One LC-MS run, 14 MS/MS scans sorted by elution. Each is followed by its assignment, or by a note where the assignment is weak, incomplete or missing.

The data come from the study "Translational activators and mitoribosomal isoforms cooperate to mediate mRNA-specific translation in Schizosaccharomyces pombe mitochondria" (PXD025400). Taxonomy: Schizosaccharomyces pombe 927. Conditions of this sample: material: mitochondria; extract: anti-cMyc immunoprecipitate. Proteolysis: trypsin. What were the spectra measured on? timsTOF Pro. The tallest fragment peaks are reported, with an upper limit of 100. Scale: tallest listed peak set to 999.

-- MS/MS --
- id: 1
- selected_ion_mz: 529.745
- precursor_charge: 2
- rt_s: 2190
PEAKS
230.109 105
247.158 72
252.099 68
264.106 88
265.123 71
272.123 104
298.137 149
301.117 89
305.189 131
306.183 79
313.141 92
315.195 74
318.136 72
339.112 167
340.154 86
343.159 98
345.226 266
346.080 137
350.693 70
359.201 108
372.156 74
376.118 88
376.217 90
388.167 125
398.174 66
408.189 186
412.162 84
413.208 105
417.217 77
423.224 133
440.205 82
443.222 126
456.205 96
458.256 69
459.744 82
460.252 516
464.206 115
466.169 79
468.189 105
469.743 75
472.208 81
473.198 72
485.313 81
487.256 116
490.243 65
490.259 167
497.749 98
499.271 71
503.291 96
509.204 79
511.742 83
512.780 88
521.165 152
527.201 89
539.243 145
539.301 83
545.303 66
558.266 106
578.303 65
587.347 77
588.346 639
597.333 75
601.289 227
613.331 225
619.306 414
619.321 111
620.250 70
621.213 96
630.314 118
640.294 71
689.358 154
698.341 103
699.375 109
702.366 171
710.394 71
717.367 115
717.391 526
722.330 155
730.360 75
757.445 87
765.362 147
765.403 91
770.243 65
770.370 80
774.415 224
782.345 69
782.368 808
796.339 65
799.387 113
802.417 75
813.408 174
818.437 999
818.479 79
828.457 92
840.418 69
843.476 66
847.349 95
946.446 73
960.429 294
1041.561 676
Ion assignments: 376.217: y4, 490.259: y5 +N, 619.306: y6 +E, 782.368: y7 +Y, 601.289: y6-H2O
Top hit: EFYENAGTK (80%)
Measured neutral mass: 1057.475 Da

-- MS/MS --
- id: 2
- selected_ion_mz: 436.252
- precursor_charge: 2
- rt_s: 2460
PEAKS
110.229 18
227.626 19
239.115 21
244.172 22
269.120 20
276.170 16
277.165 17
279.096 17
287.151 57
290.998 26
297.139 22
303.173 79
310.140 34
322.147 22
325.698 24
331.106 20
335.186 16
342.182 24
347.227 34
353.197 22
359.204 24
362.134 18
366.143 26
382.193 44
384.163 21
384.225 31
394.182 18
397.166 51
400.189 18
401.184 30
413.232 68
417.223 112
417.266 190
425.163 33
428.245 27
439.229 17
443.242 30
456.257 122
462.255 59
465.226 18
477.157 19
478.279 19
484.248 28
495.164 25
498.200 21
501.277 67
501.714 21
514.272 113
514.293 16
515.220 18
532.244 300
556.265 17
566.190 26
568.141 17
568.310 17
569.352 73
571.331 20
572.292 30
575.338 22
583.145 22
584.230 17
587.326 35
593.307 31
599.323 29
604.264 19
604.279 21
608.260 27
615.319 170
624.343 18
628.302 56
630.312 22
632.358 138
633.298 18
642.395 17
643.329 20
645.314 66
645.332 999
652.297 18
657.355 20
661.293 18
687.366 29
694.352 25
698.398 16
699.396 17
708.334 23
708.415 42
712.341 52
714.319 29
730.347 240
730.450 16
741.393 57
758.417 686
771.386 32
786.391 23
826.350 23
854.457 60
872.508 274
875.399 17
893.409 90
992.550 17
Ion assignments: 303.173: y2 +QR, 417.223: y3 +N, 532.244: y4 +D, 645.332: y5 +I, 758.417: y6 +L, 400.189: y3-NH3, 515.220: y4-NH3, 628.302: y5-NH3, 741.393: y6-NH3
Top hit: ILIDNQR (95%)
Monoisotopic mass: 870.4923 Da
Source protein: Iron-sulfur clusters transporter atm1, mitochondrial (atm1, O14286)
Protein positions: 500-506
Species: Schizosaccharomyces pombe
Measured neutral mass: 870.489 Da

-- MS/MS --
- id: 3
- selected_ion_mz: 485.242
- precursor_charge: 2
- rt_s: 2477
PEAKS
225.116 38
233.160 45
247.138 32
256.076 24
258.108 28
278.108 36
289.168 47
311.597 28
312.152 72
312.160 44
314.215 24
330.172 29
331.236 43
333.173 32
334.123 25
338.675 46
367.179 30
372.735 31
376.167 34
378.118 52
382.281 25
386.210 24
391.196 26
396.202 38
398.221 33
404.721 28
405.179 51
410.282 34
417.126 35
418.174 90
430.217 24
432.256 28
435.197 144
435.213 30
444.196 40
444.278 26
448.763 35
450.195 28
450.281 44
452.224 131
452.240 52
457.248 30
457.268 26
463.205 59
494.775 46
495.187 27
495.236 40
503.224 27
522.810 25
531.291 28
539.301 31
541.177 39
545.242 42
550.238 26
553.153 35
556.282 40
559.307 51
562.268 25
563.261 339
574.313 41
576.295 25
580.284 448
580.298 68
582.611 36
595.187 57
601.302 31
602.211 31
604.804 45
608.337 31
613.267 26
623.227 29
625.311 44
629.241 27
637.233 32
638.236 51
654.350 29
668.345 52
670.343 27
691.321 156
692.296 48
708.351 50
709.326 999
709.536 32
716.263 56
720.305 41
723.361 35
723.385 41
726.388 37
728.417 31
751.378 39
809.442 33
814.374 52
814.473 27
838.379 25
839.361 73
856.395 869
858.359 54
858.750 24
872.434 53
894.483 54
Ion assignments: 452.224: y3 +YNR, 580.284: y4 +Q, 709.326: y5 +E, 856.395: y6 +F, 435.197: y3-NH3, 563.261: y4-NH3, 691.321: y5-H2O, 692.296: y5-NH3, 838.379: y6-H2O, 839.361: y6-NH3, 258.108: int(EQ), 405.179: int(FEQ)
Top hit: IFEQYNR (90%)
Monoisotopic mass: 968.4716 Da
Source protein: Probable nucleoporin C890.06 (SPAC890.06, Q9URX8)
Protein positions: 74-80
Species: Schizosaccharomyces pombe
Measured neutral mass: 968.469 Da

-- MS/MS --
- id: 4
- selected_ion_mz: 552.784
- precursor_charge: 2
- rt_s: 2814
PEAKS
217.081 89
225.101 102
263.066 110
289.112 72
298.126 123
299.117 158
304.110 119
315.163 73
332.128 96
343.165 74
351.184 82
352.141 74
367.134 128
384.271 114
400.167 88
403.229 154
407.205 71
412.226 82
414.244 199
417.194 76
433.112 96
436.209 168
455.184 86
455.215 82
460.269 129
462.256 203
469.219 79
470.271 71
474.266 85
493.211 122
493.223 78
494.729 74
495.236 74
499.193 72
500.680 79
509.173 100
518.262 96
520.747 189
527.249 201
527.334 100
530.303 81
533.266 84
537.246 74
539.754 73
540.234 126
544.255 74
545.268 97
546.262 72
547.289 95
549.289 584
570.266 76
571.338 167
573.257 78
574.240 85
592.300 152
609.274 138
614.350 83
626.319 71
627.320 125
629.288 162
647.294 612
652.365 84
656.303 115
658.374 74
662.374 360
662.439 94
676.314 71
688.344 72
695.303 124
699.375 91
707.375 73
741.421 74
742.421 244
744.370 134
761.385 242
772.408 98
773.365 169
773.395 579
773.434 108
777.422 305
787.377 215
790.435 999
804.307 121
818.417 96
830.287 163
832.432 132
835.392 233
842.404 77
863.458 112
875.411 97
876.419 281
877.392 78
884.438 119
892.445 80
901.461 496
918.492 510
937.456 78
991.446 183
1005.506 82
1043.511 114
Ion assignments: 462.256: y4, 549.289: y5 +S, 662.374: y6 +L, 790.435: y7 +Q, 918.492: y8 +Q, 901.461: y8-NH3
Top hit: WQQLSSEVK (90%)
Monoisotopic mass: 1103.5611 Da
Source protein: Putative cell signaling protein (SPAC32A11.02c, Q10327)
Protein positions: 367-375
Species: Schizosaccharomyces pombe
Measured neutral mass: 1103.553 Da

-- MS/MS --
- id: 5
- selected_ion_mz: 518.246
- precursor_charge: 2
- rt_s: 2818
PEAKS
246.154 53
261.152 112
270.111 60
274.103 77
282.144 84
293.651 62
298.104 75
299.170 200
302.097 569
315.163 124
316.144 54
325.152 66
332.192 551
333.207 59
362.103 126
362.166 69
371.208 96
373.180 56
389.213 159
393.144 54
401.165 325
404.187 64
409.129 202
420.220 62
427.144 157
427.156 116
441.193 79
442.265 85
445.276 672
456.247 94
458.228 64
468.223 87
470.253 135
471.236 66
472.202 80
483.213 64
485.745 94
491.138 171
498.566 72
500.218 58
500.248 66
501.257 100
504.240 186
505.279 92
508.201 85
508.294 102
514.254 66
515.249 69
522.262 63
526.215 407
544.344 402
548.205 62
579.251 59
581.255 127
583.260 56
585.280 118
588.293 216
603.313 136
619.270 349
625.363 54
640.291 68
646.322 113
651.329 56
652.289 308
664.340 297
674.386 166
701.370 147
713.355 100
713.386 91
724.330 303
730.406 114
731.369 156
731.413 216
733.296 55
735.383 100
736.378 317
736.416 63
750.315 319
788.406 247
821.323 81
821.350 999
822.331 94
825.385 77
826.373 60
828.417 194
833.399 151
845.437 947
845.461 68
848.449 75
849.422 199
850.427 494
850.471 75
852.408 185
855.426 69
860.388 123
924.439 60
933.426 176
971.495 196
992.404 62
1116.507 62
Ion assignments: 389.213: y3 +VDR, 504.240: y4 +D, 619.270: y5 +D, 750.315: y6 +M, 821.350: y7 +A, 371.208: y3-H2O, 733.296: y6-NH3
Top hit: TLAMDDVDR (85%)
Monoisotopic mass: 1034.4703 Da
Source protein: Homocitrate synthase, mitochondrial (lys4, Q9Y823)
Protein positions: 389-397
Species: Schizosaccharomyces pombe
Measured neutral mass: 1034.477 Da

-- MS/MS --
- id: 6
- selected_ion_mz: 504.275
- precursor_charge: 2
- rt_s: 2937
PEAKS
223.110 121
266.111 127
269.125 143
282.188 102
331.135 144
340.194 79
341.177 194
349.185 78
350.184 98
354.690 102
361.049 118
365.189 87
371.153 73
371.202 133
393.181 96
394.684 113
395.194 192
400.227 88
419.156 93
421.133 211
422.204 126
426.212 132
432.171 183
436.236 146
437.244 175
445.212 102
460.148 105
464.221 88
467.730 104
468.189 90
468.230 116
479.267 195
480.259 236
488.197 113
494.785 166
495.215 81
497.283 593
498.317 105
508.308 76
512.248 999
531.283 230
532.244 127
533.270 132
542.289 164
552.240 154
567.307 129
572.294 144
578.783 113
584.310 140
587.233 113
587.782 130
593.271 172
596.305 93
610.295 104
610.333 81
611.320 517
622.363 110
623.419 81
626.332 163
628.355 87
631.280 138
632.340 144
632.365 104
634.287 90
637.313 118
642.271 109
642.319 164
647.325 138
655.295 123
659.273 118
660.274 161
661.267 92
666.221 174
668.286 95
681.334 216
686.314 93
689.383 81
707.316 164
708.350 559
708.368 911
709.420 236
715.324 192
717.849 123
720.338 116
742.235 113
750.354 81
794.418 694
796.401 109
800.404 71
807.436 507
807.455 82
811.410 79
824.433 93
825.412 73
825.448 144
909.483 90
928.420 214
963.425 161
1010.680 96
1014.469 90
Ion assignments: 349.185: y3 +SSR, 512.248: y4 +Y, 611.320: y5 +V, 708.368: y6 +P, 354.690: y6 2+, 807.436: y7 +V, 495.215: y4-NH3
Top hit: VTVPVYSSR (75%)
Measured neutral mass: 1006.535 Da

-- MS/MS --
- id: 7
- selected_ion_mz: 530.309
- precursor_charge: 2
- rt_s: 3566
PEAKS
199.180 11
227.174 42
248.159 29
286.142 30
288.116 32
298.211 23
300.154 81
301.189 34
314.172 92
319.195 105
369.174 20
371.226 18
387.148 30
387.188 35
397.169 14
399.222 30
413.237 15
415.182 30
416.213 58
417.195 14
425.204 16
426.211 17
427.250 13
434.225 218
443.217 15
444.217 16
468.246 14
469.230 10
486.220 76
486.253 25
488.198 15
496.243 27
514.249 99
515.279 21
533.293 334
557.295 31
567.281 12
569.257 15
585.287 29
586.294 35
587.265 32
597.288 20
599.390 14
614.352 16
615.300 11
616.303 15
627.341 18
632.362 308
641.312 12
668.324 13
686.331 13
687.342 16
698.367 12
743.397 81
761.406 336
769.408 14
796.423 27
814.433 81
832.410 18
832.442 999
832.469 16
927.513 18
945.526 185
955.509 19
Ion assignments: 248.159: y2 +TK, 319.195: y3 +A, 434.225: y4 +D, 533.293: y5 +V, 632.362: y6 +V, 761.406: y7 +E, 832.442: y8 +A, 945.526: y9 +L, 227.174: b2 +LL, 298.211: b3 +A, 427.250: b4 +E, 301.189: y3-H2O, 416.213: y4-H2O, 417.195: y4-NH3, 515.279: y5-H2O, 614.352: y6-H2O, 743.397: y7-H2O, 814.433: y8-H2O, 927.513: y9-H2O, 199.180: a2, 286.142: int(VDA), 300.154: int(AEV), 314.172: int(LAE), 387.188: int(VDAT), 399.222: int(AEVV), 413.237: int(LAEV), 443.217: int(EVVD)
Top hit: LLAEVVDATK isolated at M+1 (90%)
Monoisotopic mass: 1057.6019 Da
Measured neutral mass: 1058.603 Da (M+1 peak)

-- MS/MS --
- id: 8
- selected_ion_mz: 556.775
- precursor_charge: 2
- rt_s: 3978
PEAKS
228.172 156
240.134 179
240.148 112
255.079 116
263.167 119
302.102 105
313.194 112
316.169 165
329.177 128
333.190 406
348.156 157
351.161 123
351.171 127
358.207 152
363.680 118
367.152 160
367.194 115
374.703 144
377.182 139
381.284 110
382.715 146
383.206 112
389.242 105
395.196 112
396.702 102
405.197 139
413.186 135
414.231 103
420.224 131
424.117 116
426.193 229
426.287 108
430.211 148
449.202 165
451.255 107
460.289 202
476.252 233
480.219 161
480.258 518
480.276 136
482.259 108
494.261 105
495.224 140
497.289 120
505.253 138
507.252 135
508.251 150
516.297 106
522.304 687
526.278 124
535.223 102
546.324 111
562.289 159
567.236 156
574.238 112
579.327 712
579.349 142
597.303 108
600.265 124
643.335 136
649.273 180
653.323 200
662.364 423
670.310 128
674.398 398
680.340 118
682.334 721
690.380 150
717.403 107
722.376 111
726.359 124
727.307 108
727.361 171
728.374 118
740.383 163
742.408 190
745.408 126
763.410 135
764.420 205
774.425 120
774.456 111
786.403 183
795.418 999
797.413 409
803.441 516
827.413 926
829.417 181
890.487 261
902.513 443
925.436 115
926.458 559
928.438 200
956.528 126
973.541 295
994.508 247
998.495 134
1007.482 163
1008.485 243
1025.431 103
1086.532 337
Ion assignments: 333.190: y2 +WK, 480.258: y3 +F, 579.327: y4 +V, 726.359: y5 +M[Oxidation], 363.680: y5 2+, 827.413: y6 +T, 316.169: y2-NH3, 662.364: y5-CH4SO, 763.410: y6-CH4SO, 405.197: y6-H2O 2+
Top hit: EGVTM[Oxidation]VFWK (80%)
Measured neutral mass: 1111.535 Da
Looks chimeric with: NAMLC[Carbamidomethyl]FTVR, charge 2, m/z 556.27; its peaks: 430.211: b4, 522.304: y4, 682.334: y5, 795.418: y6, 926.458: y7

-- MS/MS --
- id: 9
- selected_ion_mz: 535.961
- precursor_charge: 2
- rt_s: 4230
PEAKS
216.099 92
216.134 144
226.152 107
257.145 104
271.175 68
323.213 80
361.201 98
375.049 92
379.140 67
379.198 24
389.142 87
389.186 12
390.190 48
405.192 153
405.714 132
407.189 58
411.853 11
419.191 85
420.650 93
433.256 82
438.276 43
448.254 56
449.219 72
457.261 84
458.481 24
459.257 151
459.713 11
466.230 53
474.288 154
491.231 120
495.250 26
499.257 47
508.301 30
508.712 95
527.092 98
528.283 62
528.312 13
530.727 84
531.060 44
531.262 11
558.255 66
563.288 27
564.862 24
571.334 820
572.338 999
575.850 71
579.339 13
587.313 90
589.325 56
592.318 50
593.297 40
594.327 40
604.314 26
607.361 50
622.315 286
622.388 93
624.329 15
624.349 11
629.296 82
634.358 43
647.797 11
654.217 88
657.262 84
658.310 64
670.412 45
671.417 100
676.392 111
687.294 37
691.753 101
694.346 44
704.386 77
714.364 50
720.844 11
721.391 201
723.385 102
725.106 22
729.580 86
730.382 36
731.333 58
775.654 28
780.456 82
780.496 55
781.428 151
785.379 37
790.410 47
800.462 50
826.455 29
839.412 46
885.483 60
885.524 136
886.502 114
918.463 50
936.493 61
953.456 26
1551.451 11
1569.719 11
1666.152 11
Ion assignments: nothing assigned
Top hit: none found
Measured neutral mass: 1069.907 Da

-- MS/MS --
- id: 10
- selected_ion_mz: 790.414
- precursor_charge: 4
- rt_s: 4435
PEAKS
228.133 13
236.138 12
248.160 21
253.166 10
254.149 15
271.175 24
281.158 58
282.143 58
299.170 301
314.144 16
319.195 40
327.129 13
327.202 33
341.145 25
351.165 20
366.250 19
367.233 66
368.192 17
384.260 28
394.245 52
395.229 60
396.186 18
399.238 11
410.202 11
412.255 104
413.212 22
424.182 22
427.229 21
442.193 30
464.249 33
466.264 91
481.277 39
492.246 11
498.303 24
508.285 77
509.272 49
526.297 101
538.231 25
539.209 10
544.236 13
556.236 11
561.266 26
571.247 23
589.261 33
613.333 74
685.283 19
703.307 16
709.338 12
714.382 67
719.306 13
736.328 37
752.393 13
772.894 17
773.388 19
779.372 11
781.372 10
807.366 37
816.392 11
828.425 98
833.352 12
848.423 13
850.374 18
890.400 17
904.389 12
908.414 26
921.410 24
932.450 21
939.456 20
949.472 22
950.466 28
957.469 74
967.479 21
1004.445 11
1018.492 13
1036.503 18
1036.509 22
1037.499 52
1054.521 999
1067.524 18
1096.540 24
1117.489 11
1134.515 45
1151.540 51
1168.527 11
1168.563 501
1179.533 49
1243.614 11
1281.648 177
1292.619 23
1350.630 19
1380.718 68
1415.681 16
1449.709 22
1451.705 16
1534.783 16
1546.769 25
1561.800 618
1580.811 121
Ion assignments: nothing assigned
Top hit: unidentified
Measured neutral mass: 3157.627 Da
Seems to contain ions of: QAVINPENTFFATK, charge 2, m/z 790.41; its peaks: 248.160: y2, 299.170: b3, 319.195: y3, 412.255: b4, 466.264: y4, 526.297: b5, 613.333: y5, 714.382: y6, 752.393: b7, 828.425: y7, 957.469: y8, 967.479: b9, 1054.521: y9, 1168.563: y10, 1281.648: y11, 1380.718: y12

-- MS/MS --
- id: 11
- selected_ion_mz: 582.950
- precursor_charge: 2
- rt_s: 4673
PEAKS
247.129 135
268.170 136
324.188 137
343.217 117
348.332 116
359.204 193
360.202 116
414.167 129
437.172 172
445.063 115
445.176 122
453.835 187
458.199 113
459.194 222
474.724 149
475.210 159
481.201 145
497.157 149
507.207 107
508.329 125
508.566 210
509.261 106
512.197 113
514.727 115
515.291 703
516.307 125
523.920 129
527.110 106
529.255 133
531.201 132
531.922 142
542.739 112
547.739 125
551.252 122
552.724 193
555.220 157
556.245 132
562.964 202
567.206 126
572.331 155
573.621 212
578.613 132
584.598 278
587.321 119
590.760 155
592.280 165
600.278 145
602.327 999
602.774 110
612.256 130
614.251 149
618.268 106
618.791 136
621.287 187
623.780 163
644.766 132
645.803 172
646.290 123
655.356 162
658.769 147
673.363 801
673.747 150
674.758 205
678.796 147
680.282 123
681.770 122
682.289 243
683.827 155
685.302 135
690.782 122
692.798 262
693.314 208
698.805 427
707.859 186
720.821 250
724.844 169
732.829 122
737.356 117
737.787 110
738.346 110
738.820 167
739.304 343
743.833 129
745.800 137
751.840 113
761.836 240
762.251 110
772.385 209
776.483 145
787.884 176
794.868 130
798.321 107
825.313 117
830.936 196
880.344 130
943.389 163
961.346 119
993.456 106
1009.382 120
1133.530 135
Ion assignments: nothing assigned
Top hit: unknown
Measured neutral mass: 1163.885 Da

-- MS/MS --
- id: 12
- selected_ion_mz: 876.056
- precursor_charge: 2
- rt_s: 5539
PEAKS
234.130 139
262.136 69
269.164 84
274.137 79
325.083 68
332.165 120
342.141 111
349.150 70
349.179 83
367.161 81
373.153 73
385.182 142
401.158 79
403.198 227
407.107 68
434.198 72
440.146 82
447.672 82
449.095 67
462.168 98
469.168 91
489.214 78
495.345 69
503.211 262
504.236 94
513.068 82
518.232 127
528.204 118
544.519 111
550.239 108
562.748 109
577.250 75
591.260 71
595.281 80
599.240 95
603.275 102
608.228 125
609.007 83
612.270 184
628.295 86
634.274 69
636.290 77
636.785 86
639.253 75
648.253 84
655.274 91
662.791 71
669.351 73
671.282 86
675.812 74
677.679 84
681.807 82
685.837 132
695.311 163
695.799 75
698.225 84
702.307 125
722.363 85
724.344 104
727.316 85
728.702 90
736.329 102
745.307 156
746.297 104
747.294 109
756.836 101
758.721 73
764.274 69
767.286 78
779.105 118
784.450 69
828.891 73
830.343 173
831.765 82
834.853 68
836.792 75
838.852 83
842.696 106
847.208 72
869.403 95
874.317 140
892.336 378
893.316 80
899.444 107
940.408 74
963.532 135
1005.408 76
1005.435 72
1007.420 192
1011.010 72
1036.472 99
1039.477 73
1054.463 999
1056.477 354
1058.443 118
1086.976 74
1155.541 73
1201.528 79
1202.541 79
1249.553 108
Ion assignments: nothing assigned
Top hit: no reliable match
Measured neutral mass: 1750.097 Da

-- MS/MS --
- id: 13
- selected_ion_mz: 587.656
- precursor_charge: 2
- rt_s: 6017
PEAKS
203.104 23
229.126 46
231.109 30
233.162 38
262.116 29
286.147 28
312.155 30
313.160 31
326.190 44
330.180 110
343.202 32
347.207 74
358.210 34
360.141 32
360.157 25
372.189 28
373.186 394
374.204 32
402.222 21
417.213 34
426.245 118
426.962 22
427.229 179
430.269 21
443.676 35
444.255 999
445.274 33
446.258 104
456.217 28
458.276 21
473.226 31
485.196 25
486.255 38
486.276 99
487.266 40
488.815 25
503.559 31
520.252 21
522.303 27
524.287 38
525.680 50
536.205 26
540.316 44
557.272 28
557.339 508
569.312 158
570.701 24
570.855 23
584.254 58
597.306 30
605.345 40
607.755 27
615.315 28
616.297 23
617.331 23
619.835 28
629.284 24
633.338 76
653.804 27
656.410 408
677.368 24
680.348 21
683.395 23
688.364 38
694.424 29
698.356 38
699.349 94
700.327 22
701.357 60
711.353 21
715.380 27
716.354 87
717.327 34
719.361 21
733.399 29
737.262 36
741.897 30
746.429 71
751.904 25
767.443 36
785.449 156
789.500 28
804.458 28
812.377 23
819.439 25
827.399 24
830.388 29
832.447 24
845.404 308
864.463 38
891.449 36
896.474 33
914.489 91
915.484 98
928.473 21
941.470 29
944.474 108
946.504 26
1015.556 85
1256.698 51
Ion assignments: nothing assigned
Top hit: no reliable match
Measured neutral mass: 1173.297 Da

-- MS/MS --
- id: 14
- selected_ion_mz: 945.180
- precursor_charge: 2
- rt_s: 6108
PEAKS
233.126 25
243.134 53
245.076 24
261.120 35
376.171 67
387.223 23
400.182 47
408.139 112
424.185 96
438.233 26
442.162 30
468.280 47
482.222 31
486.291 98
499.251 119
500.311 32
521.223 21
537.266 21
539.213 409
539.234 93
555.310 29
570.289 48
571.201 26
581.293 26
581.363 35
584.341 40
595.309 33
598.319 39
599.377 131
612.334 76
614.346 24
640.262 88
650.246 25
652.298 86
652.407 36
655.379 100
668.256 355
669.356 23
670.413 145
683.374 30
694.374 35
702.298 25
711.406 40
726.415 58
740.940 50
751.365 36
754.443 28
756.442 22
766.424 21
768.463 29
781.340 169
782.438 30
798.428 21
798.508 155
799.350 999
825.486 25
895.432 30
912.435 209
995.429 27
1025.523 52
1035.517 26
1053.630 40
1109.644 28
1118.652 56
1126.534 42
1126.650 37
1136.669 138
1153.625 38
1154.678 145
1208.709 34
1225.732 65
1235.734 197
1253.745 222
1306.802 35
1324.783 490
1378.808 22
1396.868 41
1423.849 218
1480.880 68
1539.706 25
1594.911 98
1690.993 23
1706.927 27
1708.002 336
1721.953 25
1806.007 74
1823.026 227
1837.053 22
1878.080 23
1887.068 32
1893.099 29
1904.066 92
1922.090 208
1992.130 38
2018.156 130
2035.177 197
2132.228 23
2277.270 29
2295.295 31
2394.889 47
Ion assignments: nothing assigned
Top hit: no reliable match
Measured neutral mass: 1888.345 Da